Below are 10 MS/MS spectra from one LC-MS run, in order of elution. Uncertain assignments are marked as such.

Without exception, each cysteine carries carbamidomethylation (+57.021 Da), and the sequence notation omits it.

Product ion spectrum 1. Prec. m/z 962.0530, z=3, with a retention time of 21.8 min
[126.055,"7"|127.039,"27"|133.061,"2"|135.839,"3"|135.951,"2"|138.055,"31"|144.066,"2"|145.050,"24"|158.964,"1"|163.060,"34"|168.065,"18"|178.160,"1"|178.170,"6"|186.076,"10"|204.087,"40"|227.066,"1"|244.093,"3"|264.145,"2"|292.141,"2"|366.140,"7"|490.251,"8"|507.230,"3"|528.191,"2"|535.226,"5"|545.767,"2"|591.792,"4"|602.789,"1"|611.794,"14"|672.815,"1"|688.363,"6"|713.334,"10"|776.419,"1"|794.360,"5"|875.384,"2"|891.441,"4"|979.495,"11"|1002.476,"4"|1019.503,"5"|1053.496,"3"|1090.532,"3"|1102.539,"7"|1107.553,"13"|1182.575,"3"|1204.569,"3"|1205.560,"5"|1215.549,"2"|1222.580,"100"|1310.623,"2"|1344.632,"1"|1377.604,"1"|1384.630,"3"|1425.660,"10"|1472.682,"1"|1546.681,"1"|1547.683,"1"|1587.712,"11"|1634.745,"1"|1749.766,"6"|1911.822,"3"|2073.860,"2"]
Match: DQPGHPVN[+1864.6342]R [good, 90%]
Molecular formula: C112H182N18O69
Calculated mass: 2883.1286 Da
Cleavages seen: 2 of 8
Observed mass: 2883.137 Da
Ion assignments: 138.055 HexNAc fragment, 144.066 HexNAc fragment, 168.065 HexNAc-2H2O, 186.076 HexNAc-H2O, 204.087 HexNAc, 227.066 b(2)-NH3, 244.093 b(2), 292.141 PGH internal, 366.140 HexHexNAc, 507.230 a(5), 528.191 Hex2HexNAc, 535.226 b(5), 611.794 Y1++, 713.334 b(7)-H2O, 776.419 y(7), 794.360 Y3++, 875.384 Y4++, 1019.503 Y0, 1222.580 Y1, 1425.660 Y2, 1587.712 Y3, 1749.766 Y4, 1911.822 Y5

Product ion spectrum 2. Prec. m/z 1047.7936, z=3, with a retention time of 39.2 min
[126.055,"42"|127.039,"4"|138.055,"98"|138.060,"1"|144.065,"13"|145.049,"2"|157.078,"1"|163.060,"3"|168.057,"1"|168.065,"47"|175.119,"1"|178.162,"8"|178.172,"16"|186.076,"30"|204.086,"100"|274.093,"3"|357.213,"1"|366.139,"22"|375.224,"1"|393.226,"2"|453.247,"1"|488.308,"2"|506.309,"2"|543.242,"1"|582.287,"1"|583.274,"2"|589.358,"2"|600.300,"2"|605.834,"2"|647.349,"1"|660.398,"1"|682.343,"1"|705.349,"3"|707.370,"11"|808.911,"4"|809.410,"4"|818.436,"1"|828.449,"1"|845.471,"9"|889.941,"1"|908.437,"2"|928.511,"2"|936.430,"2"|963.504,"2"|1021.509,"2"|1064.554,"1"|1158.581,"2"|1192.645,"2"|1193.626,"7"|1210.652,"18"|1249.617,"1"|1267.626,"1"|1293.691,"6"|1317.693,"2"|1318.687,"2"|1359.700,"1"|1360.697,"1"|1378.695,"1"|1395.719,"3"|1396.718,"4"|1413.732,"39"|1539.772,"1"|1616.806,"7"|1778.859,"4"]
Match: VGVHINNTQTK, glycosylated (about 1931 Da of glycan, composition uncertain) [good, 90%]
Observed mass: 3140.359 Da
Ion assignments: 138.055 HexNAc fragment, 144.065 HexNAc fragment, 168.065 HexNAc-2H2O, 186.076 HexNAc-H2O, 204.086 HexNAc, 366.139 HexHexNAc, 393.226 b(4), 506.309 b(5), 605.834 Y0++, 705.349 y(6), 707.370 Y1++, 808.911 Y2++, 809.410 Y2++ isotope, 818.436 y(7), 889.941 Y3++, 963.504 b(9), 1064.554 b(10), 1210.652 Y0, 1413.732 Y1, 1616.806 Y2, 1778.859 Y3

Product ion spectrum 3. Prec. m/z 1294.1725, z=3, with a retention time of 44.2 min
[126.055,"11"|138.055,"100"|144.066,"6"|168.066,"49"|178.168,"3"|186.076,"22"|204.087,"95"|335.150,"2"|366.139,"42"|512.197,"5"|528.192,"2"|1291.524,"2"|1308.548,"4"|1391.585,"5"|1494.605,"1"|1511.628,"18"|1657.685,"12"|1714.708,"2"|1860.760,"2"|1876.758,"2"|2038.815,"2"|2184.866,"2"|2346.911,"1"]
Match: no peptide assigned
Observed mass: 3879.496 Da

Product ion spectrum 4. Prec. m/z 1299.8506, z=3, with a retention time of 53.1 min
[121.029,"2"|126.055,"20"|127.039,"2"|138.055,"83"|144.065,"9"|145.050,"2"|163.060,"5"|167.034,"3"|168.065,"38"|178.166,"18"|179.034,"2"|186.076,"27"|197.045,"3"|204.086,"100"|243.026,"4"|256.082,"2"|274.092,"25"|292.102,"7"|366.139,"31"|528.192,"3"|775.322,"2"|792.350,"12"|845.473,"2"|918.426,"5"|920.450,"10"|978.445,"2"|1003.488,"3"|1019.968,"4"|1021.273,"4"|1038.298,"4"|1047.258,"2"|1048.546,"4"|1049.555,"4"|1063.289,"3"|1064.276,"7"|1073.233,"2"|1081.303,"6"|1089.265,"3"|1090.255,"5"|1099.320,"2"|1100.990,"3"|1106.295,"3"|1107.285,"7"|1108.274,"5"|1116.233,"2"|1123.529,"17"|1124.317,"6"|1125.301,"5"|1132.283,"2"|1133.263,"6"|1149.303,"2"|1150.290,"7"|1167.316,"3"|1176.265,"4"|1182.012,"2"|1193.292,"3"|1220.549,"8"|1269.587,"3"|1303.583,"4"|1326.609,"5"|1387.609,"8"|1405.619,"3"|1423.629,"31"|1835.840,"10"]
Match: NQSVPLSCCR carrying about 2677 Da of N-glycan of unsettled composition [good, 90%]
Observed mass: 3896.530 Da
Ion assignments: 138.055 HexNAc fragment, 144.065 HexNAc fragment, 168.065 HexNAc-2H2O, 186.076 HexNAc-H2O, 204.086 HexNAc, 366.139 HexHexNAc, 528.192 Hex2HexNAc, 775.322 y(6)-NH3, 792.350 y(6), 978.445 y(8), 1220.549 Y0, 1423.629 Y1

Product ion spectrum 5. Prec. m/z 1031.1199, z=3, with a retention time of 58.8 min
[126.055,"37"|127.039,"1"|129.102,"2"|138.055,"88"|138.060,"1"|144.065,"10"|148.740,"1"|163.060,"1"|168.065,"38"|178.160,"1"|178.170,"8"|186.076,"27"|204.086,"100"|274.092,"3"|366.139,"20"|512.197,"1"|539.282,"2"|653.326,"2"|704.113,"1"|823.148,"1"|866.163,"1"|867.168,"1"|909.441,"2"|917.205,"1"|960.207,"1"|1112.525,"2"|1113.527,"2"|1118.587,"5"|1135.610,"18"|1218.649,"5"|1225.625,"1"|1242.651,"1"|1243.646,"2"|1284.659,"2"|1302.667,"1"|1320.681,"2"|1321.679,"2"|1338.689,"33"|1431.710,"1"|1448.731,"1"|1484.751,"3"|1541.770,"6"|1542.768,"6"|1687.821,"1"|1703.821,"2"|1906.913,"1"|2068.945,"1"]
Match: IIAANNSGTFK, glycosylated (about 1956 Da of glycan, composition uncertain) [good, 90%]
Observed mass: 3090.338 Da
Ion assignments: 129.102 y(1)-H2O, 138.055 HexNAc fragment, 144.065 HexNAc fragment, 168.065 HexNAc-2H2O, 186.076 HexNAc-H2O, 204.086 HexNAc, 366.139 HexHexNAc, 512.197 HexHexNAcFuc, 539.282 y(5), 653.326 y(6), 909.441 y(9), 1135.610 Y0, 1338.689 Y1, 1484.751 Y1+Fuc, 1541.770 Y2, 1542.768 Y2 isotope, 1687.821 Y2+Fuc, 1703.821 Y3

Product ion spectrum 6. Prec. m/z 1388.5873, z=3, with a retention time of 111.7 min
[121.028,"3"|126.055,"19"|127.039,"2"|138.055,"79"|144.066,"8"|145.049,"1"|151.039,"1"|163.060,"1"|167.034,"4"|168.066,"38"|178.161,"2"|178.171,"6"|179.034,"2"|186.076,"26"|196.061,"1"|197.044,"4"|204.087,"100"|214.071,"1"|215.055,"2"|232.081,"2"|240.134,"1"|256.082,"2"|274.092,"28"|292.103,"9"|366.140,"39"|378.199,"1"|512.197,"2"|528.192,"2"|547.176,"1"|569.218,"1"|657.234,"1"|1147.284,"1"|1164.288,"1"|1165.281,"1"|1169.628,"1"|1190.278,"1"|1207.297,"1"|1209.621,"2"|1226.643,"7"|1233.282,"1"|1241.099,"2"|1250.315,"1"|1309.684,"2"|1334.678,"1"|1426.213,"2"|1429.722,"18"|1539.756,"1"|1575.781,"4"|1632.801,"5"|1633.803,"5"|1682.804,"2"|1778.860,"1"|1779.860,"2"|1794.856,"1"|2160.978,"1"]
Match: unknown
Observed mass: 4162.740 Da

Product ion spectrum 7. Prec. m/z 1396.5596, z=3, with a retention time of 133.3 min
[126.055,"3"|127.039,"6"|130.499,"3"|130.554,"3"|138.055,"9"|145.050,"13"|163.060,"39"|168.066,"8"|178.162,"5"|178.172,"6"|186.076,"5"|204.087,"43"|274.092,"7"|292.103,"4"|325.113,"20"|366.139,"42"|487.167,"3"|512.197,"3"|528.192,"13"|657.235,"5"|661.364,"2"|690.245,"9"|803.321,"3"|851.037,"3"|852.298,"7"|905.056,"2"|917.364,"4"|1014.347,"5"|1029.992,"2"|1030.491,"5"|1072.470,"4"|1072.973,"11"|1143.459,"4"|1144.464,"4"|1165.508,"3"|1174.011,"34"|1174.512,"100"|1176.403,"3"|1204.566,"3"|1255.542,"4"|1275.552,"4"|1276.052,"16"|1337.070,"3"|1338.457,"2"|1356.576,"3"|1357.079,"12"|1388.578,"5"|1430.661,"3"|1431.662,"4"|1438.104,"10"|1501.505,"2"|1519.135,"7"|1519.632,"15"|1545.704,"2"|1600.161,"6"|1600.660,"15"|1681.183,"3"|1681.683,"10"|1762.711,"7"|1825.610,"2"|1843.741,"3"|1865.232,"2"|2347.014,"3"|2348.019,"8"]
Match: not identified
Observed mass: 4186.657 Da

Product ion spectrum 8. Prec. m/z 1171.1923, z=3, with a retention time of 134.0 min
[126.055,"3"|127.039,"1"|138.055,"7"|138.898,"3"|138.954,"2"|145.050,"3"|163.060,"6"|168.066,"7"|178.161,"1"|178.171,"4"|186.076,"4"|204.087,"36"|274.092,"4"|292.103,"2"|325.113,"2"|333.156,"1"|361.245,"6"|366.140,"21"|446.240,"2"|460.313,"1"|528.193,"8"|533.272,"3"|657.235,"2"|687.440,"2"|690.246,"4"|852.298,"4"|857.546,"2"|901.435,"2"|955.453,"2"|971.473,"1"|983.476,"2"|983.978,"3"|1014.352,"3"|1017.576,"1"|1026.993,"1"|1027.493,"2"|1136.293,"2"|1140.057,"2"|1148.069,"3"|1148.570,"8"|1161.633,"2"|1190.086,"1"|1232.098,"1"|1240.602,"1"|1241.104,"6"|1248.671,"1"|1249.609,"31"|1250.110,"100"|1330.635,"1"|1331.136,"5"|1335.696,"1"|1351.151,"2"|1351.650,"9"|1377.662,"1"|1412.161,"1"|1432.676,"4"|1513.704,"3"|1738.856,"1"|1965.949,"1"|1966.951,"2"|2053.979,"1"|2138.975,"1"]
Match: AFNISPNDTSSGSCGINLVTLK with an N-glycan of about 1216 Da, composition not settled [good, 90%]
Observed mass: 3510.555 Da
Ion assignments: 138.055 HexNAc fragment, 168.066 HexNAc-2H2O, 186.076 HexNAc-H2O, 204.087 HexNAc, 333.156 b(3), 361.245 y(3), 366.140 HexHexNAc, 446.240 b(4), 460.313 y(4), 528.193 Hex2HexNAc, 533.272 b(5), 687.440 y(6), 857.546 y(8), 1017.576 y(9), 1148.069 Y0++, 1148.570 Y0++ isotope, 1161.633 y(11), 1248.671 y(12), 1249.609 Y1++, 1335.696 y(13), 1351.151 Y2++

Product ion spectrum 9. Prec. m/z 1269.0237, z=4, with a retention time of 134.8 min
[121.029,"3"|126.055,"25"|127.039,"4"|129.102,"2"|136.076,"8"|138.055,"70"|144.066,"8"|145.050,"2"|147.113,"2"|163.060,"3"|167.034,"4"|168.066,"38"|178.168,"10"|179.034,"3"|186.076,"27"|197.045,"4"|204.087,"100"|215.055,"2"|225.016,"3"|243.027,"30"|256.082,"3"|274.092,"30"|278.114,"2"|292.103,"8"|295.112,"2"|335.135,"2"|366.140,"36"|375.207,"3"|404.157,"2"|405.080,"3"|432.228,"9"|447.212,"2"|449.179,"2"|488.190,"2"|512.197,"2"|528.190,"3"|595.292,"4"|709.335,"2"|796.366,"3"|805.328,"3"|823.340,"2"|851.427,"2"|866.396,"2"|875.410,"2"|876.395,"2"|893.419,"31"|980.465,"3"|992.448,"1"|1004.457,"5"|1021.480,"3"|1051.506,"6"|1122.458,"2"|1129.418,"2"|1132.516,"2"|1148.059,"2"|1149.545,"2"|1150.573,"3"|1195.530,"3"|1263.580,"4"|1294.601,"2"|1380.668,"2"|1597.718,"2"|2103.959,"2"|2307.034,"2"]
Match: MYVTNDTEVAENNYEALK with an N-glycan of about 2969 Da, composition not settled [good, 90%]
Observed mass: 5072.066 Da
Ion assignments: 129.102 y(1)-H2O, 136.076 imm. Y, 138.055 HexNAc fragment, 144.066 HexNAc fragment, 147.113 y(1), 168.066 HexNAc-2H2O, 186.076 HexNAc-H2O, 204.087 HexNAc, 278.114 NY internal, 295.112 b(2), 366.140 HexHexNAc, 512.197 HexHexNAcFuc, 528.190 Hex2HexNAc, 796.366 y(14)-H2O++, 851.427 y(7), 980.465 y(8), 1051.506 y(9), 1150.573 y(10), 1380.668 y(12), 2103.959 Y0, 2307.034 Y1

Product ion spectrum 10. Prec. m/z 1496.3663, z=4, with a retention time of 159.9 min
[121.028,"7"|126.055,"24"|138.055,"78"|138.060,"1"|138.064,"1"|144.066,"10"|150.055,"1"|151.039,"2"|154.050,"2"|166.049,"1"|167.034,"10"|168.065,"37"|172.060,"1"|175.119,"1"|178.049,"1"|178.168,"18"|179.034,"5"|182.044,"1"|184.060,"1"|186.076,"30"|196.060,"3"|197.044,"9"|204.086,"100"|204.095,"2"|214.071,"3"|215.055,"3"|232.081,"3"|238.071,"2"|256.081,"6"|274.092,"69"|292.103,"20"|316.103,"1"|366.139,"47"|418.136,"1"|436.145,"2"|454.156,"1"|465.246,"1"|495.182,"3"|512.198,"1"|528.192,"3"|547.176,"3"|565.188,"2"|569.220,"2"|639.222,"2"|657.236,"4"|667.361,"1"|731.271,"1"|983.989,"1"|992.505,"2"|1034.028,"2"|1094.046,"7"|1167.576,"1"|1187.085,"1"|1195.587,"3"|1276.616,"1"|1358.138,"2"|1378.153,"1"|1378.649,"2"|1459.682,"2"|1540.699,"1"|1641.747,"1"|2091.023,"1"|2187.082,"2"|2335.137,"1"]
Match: VEHVTFNFTLENQIHR with an N-glycan of about 3996 Da, composition not settled, taking the precursor as the M+2 isotope peak [good, 90%]
Observed mass: 5981.436 Da
Ion assignments: 138.055 HexNAc fragment, 144.066 HexNAc fragment, 168.065 HexNAc-2H2O, 175.119 y(1), 186.076 HexNAc-H2O, 204.086 HexNAc, 274.092 NeuAc-H2O, 292.103 NeuAc, 366.139 HexHexNAc, 465.246 b(4), 512.198 HexHexNAcFuc, 528.192 Hex2HexNAc, 657.236 HexHexNAcNeuAc, 667.361 y(5), 992.505 Y0++, 1094.046 Y1++, 1195.587 Y2++, 1276.616 Y3++, 2187.082 Y1

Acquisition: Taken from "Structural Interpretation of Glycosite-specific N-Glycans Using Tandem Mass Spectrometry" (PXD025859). The study develops StrucGP, an algorithm for interpreting site-specific N-glycan structures on intact glycopeptides from tandem mass spectra. Intact glycopeptides from mouse brain, Drosophila cells and a mixture of four standard glycoproteins were analysed, using different combinations of desalting and enrichment columns and exoglycosidase digestions (sialidase, fucosidase, hexosaminidase, galactosidase) to validate the structure assignments. Sample conditions: organism: Mus musculus; material: brain; treatment: untreated; extract: C18 desalting, MAX then HILIC glycopeptide enrichment. Proteolytic enzyme: trypsin. Recorded with HCD fragmentation (instrument: Orbitrap Fusion Lumos).